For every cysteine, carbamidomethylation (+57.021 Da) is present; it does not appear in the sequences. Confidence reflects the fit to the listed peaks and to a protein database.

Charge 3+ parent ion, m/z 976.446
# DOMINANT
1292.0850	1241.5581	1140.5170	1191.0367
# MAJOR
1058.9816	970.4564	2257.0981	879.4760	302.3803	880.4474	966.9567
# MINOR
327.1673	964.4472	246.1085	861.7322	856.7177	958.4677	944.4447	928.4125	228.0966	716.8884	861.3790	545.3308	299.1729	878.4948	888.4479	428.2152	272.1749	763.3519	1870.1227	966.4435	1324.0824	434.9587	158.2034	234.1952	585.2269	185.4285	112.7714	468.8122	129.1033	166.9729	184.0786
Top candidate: TGSVTTTYCCNQDHCNKIELPTTVK (confidence 90%)
Modified residues: only the fixed ones; Share of listed intensity explained: 46%; Backbone bonds with an ion: 7 of 24; Source protein: TGF-beta receptor type-1 (TGFBR1, P36897); Species: Homo sapiens; Observed mass: 2926.316 Da
Identified fragments: {"1292.0850": "y21++", "1241.5581": "y20++", "1140.5170": "y18++", "1191.0367": "y19++", "1058.9816": "y17++", "327.1673": "b4-H2O", "246.1085": "b3", "228.0966": "b3-H2O", "545.3308": "y5", "428.2152": "b5-H2O", "129.1033": "y1-H2O"}

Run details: Derived from Homo sapiens. Protease: trypsin. Fragmentation = HCD.